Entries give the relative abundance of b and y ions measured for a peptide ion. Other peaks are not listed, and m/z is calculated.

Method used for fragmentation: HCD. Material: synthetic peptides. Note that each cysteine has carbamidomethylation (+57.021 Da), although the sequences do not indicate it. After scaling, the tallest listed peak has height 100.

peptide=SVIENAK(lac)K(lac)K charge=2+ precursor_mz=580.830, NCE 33
	147.113 20 y(1)
	187.108 68 b(2)
	300.192 12 b(3)
	309.695 2 y(4)^2+
	347.229 75 y(2)
	366.716 2 y(5)^2+
	429.234 3 b(4)
	487.779 7 y(7)^2+
	547.345 26 y(3)
	614.314 2 b(6)
	618.382 24 y(4)
	732.425 76 y(5)
	861.468 100 y(6)
	974.552 90 y(7)

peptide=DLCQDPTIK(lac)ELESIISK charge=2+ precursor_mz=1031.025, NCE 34
	147.113 16 y(1)
	229.118 32 b(2)
	234.145 43 y(2)
	347.229 43 y(3)
	460.313 16 y(4)
	547.345 30 y(5)
	676.388 24 y(6)
	715.411 14 y(12)^2+
	789.472 30 y(7)
	918.514 30 y(8)
	1118.630 70 y(9)
	1231.714 15 y(10)
	1332.762 13 y(11)
	1429.815 100 y(12)
	1544.842 24 y(13)
	1672.900 6 y(14)

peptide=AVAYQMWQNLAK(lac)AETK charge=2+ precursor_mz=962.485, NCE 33
	147.113 46 y(1)
	171.113 88 b(2)
	242.150 100 b(3)
	248.160 52 y(2)
	405.213 13 b(4)
	448.240 63 y(4)
	533.272 16 b(5)
	648.356 52 y(5)
	719.393 36 y(6)
	832.477 18 y(7)
	850.392 23 b(7)
	946.520 35 y(8)
	1074.579 27 y(9)
	1205.577 14 b(10)
	1260.658 30 y(10)
	1391.699 29 y(11)

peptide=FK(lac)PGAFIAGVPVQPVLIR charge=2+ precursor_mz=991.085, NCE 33
	175.119 24 y(1)
	348.192 11 b(2)
	597.408 10 y(5)
	817.493 6 y(16)^2+
	921.588 100 y(8)
	1020.656 8 y(9)
	1077.678 49 y(10)
	1148.715 62 y(11)
	1261.799 27 y(12)
	1408.867 24 y(13)
	1633.979 55 y(16)

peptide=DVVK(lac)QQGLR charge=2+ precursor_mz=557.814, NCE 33
	175.119 32 y(1)
	215.103 44 b(2)
	288.203 6 y(2)
	314.171 5 b(3)
	345.224 16 y(3)
	401.233 16 y(6)^2+
	450.767 10 y(7)^2+
	473.283 29 y(4)
	514.287 3 b(4)
	601.342 72 y(5)
	770.404 1 b(6)
	801.458 100 y(6)
	900.526 73 y(7)

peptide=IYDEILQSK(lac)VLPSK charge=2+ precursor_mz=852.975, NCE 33
	147.113 20 y(1)
	234.145 14 y(2)
	277.155 17 b(2)
	331.198 100 y(3)
	392.182 22 b(3)
	444.282 38 y(4)
	521.224 35 b(4)
	543.350 8 y(5)
	634.308 15 b(5)
	743.466 5 y(6)
	747.392 4 b(6)
	830.498 28 y(7)
	958.557 27 y(8)
	962.483 3 b(8)
	1071.641 50 y(9)
	1184.725 15 y(10)
	1428.794 19 y(12)

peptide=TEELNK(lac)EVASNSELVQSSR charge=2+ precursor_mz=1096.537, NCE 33
	175.119 22 y(1)
	231.098 24 b(2)
	349.183 41 y(3)
	477.242 100 y(4)
	1106.544 69 y(10)
	1177.581 64 y(11)
	1276.649 80 y(12)
	1405.692 71 y(13)
	1605.808 27 y(14)
	1719.851 29 y(15)

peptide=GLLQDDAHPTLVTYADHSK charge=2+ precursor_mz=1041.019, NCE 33
	147.113 5 y(1)
	171.113 10 b(2)
	234.145 14 y(2)
	284.197 9 b(3)
	371.204 40 y(3)
	486.231 16 y(4)
	557.268 12 y(5)
	684.849 3 y(12)^2+
	713.346 7 b(7)
	720.331 9 y(6)
	821.379 19 y(7)
	850.405 56 b(8)
	920.447 9 y(8)
	947.458 5 b(9)
	955.966 8 y(17)^2+
	967.966 5 b(18)^2+
	1033.531 7 y(9)
	1048.506 6 b(10)
	1134.579 10 y(10)
	1161.590 10 b(11)
	1231.632 100 y(11)
	1260.658 11 b(12)
	1361.706 3 b(13)
	1368.691 11 y(12)
	1439.728 5 y(13)
	1554.755 3 y(14)
	1595.806 4 b(15)
	1669.782 5 y(15)
	1710.833 16 b(16)

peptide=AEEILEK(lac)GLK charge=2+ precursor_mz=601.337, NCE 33
	147.113 16 y(1)
	201.087 90 b(2)
	260.197 4 y(2)
	317.218 24 y(3)
	330.130 52 b(3)
	380.234 6 y(6)^2+
	436.776 1 y(7)^2+
	443.214 9 b(4)
	517.334 38 y(4)
	556.298 1 b(5)
	646.377 50 y(5)
	759.461 100 y(6)
	872.545 50 y(7)
	942.478 1 b(8)
	1001.588 65 y(8)
	1130.630 2 y(9)

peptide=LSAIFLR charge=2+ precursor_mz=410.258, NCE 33
	175.119 35 y(1)
	201.123 22 b(2)
	272.160 13 b(3)
	274.681 1 y(4)^2+
	288.203 7 y(2)
	435.271 36 y(3)
	532.313 1 b(5)
	548.355 28 y(4)
	619.393 64 y(5)
	706.425 100 y(6)

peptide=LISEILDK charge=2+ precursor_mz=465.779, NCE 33
	147.113 6 y(1)
	227.175 2 b(2)
	262.140 2 y(2)
	314.207 5 b(3)
	375.224 1 y(3)
	443.250 3 b(4)
	488.308 1 y(4)
	617.350 100 y(5)
	704.383 4 y(6)
	817.467 1 y(7)

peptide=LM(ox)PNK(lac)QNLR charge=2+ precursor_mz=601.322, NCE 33
	175.119 8 y(1)
	261.127 10 b(2)
	288.203 2 y(2)
	365.714 1 y(5)^2+
	402.246 3 y(3)
	471.262 26 y(7)^2+
	530.305 4 y(4)
	544.779 1 y(8)^2+
	730.421 7 y(5)
	844.464 8 y(6)
	941.516 100 y(7)

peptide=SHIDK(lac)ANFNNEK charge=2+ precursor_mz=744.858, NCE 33
	147.113 11 y(1)
	225.098 100 b(2)
	276.155 3 y(2)
	338.182 23 b(3)
	390.198 7 y(3)
	453.209 12 b(4)
	493.241 1 b(8)^2+
	504.241 10 y(4)
	651.310 7 y(5)
	653.325 10 b(5)
	701.341 6 y(11)^2+
	724.362 8 b(6)
	765.353 10 y(6)
	836.390 11 y(7)
	838.405 7 b(7)
	985.474 4 b(8)
	1036.506 10 y(8)
	1099.517 2 b(9)
	1151.533 23 y(9)
	1213.560 1 b(10)
	1264.617 21 y(10)
	1342.602 2 b(11)

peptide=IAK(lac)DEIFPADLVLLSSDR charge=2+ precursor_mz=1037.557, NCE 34
	175.119 30 y(1)
	185.128 5 b(2)
	290.146 2 y(2)
	377.178 3 y(3)
	385.245 16 b(3)
	464.210 12 y(4)
	500.271 8 b(4)
	577.294 7 y(5)
	629.314 13 b(5)
	643.337 2 b(11)^2+
	690.378 9 y(6)
	742.398 3 b(6)
	789.446 8 y(7)
	902.531 23 y(8)
	1017.557 5 y(9)
	1088.595 3 y(10)
	1185.647 100 y(11)
	1332.716 58 y(12)
	1445.800 15 y(13)
	1574.842 9 y(14)
	1689.869 13 y(15)